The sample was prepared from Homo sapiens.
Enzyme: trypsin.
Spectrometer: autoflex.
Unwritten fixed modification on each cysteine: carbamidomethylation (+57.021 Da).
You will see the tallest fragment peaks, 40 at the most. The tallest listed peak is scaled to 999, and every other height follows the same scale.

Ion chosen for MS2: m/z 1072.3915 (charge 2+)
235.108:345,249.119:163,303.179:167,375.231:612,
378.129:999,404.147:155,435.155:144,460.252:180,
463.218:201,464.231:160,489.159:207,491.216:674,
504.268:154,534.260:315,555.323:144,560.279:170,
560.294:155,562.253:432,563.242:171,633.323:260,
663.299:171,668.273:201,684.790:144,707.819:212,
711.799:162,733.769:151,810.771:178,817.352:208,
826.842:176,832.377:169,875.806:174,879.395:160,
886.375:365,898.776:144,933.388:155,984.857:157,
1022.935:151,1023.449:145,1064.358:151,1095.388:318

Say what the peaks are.
375.231 = y_3 +SLR | 504.268 = y_4 +E | 633.323 = y_5 +E | 378.129 = b_3 +DFD | 491.216 = b_4 +I | 562.253 = b_5 +A | 933.388 = b_8 +EQN | 817.352 = y_7-H3PO4 | 235.108 = a_2 | 463.218 = a_4

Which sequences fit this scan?
DFDIAEQNES(ph)S(ph)DEESLR
Reliability: 0.98

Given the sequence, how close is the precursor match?
Calculation gives m/z 1072.3907, hence an error of +0.8 ppm.